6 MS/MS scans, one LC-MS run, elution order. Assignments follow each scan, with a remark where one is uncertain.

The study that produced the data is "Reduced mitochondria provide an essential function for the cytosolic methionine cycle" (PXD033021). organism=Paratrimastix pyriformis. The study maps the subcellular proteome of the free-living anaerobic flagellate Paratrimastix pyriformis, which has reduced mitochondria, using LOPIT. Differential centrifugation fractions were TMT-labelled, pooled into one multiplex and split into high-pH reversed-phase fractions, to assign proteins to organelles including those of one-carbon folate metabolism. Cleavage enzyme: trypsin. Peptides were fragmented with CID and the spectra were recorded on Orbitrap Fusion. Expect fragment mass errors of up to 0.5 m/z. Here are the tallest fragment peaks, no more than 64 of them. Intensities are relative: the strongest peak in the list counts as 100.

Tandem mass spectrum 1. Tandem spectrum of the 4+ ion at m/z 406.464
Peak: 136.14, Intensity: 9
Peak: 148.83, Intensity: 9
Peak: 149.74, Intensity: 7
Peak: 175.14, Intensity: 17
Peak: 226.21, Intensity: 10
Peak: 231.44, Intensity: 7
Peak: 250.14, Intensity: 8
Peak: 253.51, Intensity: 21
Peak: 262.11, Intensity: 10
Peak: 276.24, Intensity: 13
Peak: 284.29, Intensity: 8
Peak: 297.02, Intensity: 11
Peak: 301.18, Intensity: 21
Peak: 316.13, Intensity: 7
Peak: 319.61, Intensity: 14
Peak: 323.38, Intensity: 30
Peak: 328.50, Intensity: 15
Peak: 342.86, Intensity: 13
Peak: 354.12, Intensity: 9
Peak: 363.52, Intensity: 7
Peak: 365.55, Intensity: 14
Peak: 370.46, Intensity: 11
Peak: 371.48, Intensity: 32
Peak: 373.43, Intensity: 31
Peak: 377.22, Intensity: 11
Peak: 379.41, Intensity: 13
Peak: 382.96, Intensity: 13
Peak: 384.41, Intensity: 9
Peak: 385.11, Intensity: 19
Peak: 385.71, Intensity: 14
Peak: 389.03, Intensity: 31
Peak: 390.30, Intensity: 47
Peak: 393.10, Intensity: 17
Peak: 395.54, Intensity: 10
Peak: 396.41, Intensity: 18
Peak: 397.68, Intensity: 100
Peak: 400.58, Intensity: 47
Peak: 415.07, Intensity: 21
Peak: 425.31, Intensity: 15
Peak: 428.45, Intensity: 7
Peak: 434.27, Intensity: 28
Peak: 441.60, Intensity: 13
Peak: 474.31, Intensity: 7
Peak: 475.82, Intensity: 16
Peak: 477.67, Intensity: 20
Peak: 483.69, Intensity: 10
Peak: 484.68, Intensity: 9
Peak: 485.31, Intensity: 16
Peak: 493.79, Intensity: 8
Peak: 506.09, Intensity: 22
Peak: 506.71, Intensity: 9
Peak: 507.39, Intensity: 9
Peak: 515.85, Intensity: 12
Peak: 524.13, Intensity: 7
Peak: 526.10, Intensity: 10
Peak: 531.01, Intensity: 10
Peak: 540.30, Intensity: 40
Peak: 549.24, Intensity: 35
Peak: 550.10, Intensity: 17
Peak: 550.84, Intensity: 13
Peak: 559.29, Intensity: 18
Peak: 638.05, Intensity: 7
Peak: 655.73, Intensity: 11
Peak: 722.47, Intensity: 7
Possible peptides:
- (+229.16)-APQETHHSPPHR: 80%
Assignments: 549.24 y9++, 373.43 b8+++, 434.27 y7++, 506.09 y4+, 301.18 b1+, 559.29 b8++, 175.14 y1+, 515.85 b7++

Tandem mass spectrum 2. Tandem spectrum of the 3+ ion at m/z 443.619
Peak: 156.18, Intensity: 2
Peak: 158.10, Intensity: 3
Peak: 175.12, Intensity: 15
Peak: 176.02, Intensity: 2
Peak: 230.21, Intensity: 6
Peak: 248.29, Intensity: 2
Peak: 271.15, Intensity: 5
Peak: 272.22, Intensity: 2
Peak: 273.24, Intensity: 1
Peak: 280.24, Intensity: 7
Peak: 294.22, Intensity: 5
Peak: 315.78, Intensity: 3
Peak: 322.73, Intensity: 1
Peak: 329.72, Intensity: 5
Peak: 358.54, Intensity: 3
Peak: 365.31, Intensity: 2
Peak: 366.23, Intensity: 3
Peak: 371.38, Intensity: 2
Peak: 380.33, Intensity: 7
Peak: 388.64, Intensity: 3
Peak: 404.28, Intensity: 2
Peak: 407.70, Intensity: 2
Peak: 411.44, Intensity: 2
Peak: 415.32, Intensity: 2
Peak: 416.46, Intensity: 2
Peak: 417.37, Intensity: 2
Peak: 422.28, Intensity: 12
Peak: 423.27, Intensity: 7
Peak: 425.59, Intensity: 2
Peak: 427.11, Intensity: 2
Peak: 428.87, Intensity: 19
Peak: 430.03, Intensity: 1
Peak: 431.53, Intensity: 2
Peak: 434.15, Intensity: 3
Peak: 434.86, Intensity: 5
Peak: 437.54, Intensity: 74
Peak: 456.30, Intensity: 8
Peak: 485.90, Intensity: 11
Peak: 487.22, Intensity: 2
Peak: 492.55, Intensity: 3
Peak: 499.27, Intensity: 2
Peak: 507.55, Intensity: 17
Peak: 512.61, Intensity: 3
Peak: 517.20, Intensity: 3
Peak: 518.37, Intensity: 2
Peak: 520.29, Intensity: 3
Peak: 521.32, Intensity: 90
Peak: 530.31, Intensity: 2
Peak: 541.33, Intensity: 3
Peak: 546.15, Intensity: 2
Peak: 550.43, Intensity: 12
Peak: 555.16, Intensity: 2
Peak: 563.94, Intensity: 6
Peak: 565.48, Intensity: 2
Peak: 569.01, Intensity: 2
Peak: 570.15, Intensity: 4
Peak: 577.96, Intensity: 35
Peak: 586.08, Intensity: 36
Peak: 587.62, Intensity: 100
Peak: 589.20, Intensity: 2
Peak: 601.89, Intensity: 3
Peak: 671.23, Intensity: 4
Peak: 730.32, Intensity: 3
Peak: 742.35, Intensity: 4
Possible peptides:
- (+229.16)-K(+229.16)ATNPAIR: 99%
PTMs: a TMT 6/10/11-plex tag on the N-terminus and a TMT 6/10/11-plex tag on K1
Molecular formula: C53[13C]8H107N15[15N]2O15
Cleavages seen: 6 of 7
Protein match: 60S ribosomal protein L4-B (PAPYR_3199, A0ABQ8UQ40)
Residues: 892-899
Assignments: 587.62 b1+, 521.32 b6++, 577.96 b7++, 175.12 y1+, 485.90 b5++, 456.30 y4+, 271.15 y2-NH3+, 742.35 y7+, 671.23 y6+, 158.10 y1-NH3+

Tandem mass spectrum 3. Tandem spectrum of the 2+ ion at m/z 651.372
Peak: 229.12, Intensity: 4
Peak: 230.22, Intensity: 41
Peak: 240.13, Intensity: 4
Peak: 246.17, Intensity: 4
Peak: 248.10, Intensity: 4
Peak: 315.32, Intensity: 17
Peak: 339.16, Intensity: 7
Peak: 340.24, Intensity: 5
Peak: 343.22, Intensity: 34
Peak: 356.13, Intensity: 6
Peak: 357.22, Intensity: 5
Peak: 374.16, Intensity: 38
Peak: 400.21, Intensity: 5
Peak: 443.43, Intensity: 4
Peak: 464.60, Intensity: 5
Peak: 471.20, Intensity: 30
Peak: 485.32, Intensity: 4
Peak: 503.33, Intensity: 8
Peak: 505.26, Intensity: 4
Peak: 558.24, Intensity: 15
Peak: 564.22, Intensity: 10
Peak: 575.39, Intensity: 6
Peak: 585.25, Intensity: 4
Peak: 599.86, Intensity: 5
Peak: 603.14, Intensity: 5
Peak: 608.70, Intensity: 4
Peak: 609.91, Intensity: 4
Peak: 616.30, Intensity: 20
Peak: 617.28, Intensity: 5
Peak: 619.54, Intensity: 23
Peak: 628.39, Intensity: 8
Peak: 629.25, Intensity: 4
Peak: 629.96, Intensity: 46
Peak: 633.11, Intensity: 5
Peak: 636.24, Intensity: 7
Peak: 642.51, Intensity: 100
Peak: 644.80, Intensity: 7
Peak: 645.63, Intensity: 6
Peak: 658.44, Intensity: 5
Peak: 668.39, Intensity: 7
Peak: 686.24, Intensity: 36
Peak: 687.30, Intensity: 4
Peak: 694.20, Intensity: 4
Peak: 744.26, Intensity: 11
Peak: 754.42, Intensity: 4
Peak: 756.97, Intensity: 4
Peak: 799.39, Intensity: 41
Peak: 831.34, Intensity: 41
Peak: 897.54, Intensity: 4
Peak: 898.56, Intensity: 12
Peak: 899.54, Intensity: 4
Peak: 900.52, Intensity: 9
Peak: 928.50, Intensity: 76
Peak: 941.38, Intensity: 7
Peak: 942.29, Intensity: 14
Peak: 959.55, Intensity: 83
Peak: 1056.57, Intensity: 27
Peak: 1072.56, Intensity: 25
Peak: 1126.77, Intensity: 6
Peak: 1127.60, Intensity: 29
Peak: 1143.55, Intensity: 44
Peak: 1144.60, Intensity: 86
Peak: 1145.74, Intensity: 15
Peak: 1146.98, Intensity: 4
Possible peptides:
- (+229.16)-LQSQLEQAR: 99%
PTMs: a TMT 6/10/11-plex tag on the N-terminus
Molecular formula: C52[13C]4H97N16[15N]O18
Cleavages seen: 8 of 8
Protein match: D-serine dehydratase (PAPYR_1304, A0ABQ8UX33)
Residues: 225-233
Assignments: 642.51 precursor-H2O++, 959.55 y8+, 928.50 b6+, 831.34 y7+, 799.39 b5+, 374.16 y3+, 686.24 b4+, 343.22 b1+, 471.20 b2+, 1127.60 b8+, 1056.57 b7+, 616.30 y5+, 315.32 a1+, 558.24 b3+, 744.26 y6+, 900.52 a6+, 503.33 y4+, 668.39 b4-H2O+, 941.38 y8-H2O+, 356.13 y3-H2O+, 658.44 a4+, 617.28 y5+ isotope, 687.30 b4+ isotope, 246.17 y2+, 229.12 y2-NH3+

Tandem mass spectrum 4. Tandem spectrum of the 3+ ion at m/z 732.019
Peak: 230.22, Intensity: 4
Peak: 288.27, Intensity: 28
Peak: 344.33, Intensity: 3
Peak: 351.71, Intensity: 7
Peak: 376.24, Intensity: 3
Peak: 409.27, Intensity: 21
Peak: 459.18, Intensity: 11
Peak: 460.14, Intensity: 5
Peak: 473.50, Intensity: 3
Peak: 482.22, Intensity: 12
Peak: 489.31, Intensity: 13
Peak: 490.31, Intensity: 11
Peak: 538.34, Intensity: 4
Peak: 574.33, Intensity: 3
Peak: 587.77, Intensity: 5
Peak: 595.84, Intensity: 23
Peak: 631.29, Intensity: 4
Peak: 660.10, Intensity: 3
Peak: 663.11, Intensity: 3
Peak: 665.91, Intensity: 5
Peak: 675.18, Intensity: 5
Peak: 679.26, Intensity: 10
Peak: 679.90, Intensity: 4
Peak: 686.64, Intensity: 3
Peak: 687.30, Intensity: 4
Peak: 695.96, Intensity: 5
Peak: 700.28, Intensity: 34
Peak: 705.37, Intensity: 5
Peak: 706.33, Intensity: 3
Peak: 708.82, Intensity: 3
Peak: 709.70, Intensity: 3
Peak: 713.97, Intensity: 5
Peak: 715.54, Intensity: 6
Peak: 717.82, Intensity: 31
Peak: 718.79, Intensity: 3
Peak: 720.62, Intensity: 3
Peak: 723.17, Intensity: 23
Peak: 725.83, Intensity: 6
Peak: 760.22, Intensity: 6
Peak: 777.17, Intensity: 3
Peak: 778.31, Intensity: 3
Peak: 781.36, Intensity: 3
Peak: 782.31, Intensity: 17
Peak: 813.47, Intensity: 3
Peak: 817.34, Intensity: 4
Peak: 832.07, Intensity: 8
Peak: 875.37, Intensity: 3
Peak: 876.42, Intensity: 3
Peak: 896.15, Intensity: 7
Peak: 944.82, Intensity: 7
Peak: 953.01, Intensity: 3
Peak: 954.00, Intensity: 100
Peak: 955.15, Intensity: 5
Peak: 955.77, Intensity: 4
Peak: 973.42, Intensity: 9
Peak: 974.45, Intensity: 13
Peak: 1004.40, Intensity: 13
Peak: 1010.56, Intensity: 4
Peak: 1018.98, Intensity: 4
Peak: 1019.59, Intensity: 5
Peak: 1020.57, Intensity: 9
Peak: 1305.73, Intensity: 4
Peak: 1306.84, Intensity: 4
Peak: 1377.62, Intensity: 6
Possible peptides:
- (+229.16)-K(+229.16)DDEEDEDEVEDLR: 99%
PTMs: a TMT 6/10/11-plex tag on the N-terminus and a TMT 6/10/11-plex tag on K1
Molecular formula: C84[13C]8H146N20[15N]2O39
Cleavages seen: 10 of 13
Protein match: Periodic tryptophan protein 1 (PAPYR_5150, A0ABQ8UIM8)
Residues: 100-113
Assignments: 954.00 b12++, 717.82 b8++, 288.27 y2+, 595.84 b6++, 409.27 b3++, 782.31 b9++, 1004.40 y8+, 832.07 b10++, 351.71 b2++, 1377.62 y11+, 1010.56 b13++, 538.34 b5++, 631.29 y5+, 817.34 b3+, 875.37 y7+

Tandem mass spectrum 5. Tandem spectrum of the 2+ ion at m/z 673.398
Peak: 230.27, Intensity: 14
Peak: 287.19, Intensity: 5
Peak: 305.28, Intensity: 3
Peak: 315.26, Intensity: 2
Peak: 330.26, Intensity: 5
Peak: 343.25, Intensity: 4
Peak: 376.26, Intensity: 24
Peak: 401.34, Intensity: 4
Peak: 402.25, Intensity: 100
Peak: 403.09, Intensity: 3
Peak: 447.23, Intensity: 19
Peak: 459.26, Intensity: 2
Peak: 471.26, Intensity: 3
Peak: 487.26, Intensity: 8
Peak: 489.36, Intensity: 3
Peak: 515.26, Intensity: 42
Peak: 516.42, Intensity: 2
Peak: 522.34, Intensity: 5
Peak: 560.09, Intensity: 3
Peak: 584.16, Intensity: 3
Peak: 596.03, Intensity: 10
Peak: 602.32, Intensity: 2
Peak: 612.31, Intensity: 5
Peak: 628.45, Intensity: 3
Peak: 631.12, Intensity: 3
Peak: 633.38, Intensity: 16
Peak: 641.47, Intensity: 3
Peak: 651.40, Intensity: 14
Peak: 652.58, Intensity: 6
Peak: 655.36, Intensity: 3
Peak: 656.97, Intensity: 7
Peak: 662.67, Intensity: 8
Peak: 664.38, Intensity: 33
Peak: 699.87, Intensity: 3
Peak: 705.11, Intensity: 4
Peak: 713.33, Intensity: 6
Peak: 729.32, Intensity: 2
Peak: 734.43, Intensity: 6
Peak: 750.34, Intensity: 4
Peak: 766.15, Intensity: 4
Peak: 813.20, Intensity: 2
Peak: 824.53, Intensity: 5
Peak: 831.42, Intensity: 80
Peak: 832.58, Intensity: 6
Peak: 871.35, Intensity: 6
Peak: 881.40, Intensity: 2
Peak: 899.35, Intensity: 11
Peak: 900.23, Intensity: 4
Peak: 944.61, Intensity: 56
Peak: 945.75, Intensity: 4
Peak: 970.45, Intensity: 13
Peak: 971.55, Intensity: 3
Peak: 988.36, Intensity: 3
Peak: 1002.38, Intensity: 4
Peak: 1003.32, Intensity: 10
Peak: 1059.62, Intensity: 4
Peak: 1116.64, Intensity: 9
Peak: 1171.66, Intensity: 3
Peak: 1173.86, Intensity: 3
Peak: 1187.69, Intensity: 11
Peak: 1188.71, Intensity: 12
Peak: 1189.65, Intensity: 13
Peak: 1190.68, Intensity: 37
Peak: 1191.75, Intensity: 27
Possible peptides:
- (+229.16)-GDLPTWAK(+229.16): 99%
PTMs: a TMT 6/10/11-plex tag on the N-terminus and a TMT 6/10/11-plex tag on K8
Molecular formula: C57[13C]8H102N12[15N]2O16
Cleavages seen: 7 of 7
Protein match: Queuine tRNA-ribosyltransferase catalytic subunit 1 (PAPYR_5699, A0ABQ8UKM3)
Residues: 393-400
Assignments: 402.25 b2+, 831.42 y5+, 944.61 y6+, 515.26 b3+, 664.38 precursor-H2O++, 376.26 y1+, 447.23 y2+, 633.38 y3+, 970.45 b7+, 899.35 b6+, 487.26 a3+, 713.33 b5+, 734.43 y4+, 832.58 y5+ isotope, 612.31 b4+, 287.19 b1+, 1059.62 y7+, 945.75 y6+ isotope, 900.23 b6+ isotope, 403.09 b2+ isotope, 971.55 b7+ isotope, 516.42 b3+ isotope, 881.40 b6-H2O+

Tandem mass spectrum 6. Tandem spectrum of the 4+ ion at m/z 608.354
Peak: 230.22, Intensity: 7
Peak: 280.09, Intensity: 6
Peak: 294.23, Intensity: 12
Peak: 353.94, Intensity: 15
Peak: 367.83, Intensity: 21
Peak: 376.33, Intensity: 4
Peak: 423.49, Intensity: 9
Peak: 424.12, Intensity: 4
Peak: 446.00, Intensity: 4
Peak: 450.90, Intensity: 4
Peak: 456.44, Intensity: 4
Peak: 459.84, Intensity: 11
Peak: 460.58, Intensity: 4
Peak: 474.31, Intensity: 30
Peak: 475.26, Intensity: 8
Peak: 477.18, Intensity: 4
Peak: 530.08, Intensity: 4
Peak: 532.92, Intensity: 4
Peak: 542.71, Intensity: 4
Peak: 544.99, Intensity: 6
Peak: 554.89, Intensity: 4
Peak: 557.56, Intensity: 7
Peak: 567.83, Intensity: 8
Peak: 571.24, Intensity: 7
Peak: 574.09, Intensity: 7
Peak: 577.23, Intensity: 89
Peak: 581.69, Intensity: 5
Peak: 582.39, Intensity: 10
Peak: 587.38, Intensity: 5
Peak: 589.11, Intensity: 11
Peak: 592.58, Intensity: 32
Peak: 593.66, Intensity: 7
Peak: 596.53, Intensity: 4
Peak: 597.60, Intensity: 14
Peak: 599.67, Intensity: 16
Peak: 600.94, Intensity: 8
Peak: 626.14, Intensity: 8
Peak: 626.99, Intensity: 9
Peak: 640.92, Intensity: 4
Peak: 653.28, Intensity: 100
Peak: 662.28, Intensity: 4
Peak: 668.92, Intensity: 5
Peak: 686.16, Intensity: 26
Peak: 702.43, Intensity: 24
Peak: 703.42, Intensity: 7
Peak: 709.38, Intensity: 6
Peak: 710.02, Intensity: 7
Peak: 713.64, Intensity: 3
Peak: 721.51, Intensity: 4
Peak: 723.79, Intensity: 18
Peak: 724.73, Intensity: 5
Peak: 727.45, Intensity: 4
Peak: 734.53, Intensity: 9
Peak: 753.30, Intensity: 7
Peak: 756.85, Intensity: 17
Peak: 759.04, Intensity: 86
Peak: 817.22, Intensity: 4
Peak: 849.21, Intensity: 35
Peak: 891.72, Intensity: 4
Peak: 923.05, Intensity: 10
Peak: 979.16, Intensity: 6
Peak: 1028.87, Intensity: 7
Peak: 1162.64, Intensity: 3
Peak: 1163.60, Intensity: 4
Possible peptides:
- (+229.16)-K(+229.16)FPSPPRPFTDLDVISR: 99%
PTMs: a TMT 6/10/11-plex tag on the N-terminus and a TMT 6/10/11-plex tag on K1
Molecular formula: C107[13C]8H182N26[15N]2O29
Cleavages seen: 8 of 16
Protein match: acetyl-CoA carboxytransferase (PAPYR_5624, A0ABQ8UHD7)
Residues: 1136-1152
Assignments: 653.28 b13+++, 577.23 b11+++, 849.21 y15++, 474.31 y4+, 686.16 b14+++, 702.43 y6+, 367.83 b2++, 723.79 b15+++, 756.85 y13++ or b9++, 294.23 b1++, 589.11 y5+, 459.84 y8++ or b4++, 734.53 b2+, 475.26 y4+ isotope, 1028.87 b14++, 703.42 y6+ isotope, 979.16 b13++, 587.38 b1+, 1162.64 y10+